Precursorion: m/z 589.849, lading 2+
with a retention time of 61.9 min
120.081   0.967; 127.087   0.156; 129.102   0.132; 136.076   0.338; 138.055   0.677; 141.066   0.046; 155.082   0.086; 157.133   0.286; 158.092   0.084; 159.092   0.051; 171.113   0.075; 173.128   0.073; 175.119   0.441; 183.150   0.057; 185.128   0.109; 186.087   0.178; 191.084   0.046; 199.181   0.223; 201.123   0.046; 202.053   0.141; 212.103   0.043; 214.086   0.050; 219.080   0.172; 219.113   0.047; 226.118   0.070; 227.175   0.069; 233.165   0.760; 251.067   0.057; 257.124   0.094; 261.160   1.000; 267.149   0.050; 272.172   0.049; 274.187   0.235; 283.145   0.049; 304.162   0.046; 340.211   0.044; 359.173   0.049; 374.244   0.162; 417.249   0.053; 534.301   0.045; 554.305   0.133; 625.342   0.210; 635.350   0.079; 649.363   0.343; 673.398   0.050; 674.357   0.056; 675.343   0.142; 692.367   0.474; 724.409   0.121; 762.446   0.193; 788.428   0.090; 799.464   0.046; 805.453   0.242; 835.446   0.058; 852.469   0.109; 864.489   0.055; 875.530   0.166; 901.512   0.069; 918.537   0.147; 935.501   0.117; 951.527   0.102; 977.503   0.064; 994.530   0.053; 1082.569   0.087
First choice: LFLIGTTSK[Carbamyl]R
Probability correct: 85%
Could also be: anything else (prob. 15%)
Backbone bonds with an ion: 6 of 9
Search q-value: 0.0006
From protein: Vesicle-fusing ATPase (PTSG_11682, F2TYA0)
Organism: Salpingoeca rosetta
Peak annotations: 120.081 -> imm F, 158.092 -> y1-NH3, 171.113 -> internal-IG, 175.119 -> y1, 199.181 -> internal-LI-CO, 227.175 -> internal-LI, 233.165 -> a2, 261.160 -> b2, 374.244 -> b3, 534.301 -> y4, 635.350 -> y5, 674.357 -> y6-H2O, 675.343 -> y6-NH3, 692.367 -> y6, 788.428 -> y7-NH3, 805.453 -> y7, 901.512 -> y8-NH3, 918.537 -> y8

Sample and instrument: The protease used was trypsin.